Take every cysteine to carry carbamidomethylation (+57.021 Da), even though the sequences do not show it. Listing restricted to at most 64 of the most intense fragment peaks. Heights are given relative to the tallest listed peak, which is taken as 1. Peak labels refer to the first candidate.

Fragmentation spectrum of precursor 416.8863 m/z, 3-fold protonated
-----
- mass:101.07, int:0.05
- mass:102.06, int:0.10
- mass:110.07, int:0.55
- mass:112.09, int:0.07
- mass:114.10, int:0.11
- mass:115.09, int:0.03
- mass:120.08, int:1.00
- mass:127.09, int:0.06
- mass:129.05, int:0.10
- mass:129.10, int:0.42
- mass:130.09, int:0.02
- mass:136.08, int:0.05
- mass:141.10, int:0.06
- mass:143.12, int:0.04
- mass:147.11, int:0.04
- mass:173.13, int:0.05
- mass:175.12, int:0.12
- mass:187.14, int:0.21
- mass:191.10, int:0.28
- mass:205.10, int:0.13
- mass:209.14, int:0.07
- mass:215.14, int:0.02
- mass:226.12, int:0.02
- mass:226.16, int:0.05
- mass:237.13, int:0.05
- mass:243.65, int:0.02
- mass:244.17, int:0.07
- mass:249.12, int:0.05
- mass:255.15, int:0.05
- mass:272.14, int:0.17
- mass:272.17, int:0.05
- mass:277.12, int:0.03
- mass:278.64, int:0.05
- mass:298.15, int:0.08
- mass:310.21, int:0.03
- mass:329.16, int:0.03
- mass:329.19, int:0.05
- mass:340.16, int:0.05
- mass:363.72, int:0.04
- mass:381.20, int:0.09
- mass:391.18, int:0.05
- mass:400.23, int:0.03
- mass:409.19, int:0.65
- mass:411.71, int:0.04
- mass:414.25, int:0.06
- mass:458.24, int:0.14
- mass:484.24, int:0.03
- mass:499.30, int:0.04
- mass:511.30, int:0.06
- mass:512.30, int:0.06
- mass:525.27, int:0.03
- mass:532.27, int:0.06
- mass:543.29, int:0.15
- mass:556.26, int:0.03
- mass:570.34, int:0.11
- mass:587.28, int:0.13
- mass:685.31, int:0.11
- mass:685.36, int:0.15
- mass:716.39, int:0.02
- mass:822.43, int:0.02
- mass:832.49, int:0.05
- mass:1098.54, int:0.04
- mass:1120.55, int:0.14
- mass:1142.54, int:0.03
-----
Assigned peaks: {"y1": 175.12, "y2": 272.17, "y3": 400.23, "y4": 499.30, "y5": 570.34, "y6": 685.36, "y7": 822.43, "y7^2": 411.71, "y10^2": 532.27, "y11": 1120.55, "b7^2": 340.16, "y2-NH3": 255.15, "imm Q": 101.07, "imm H": 110.07, "imm R-NH3": 112.09}
Matches:
1. KGPGSHDAVQPR: confident
Mods: none; Molecular formula: C52H85N19O17; Calculated monoisotopic mass: 1247.6371 Da; Precursor error: -0.0 ppm; Precursor neutral mass: 1247.637 Da; Order not fixed by the main ion series: P3-S5

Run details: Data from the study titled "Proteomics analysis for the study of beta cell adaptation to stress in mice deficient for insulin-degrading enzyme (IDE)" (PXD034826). The sample under study is from Mus musculus. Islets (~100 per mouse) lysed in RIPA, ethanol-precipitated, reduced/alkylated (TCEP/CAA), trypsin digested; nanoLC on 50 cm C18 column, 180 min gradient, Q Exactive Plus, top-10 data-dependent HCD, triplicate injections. Conditions of this sample: strain: NOD; material: pancreatic islets. Cleaved with trypsin. Fragment m/z values are singly charged equivalents where a charge could be assigned, and as recorded otherwise.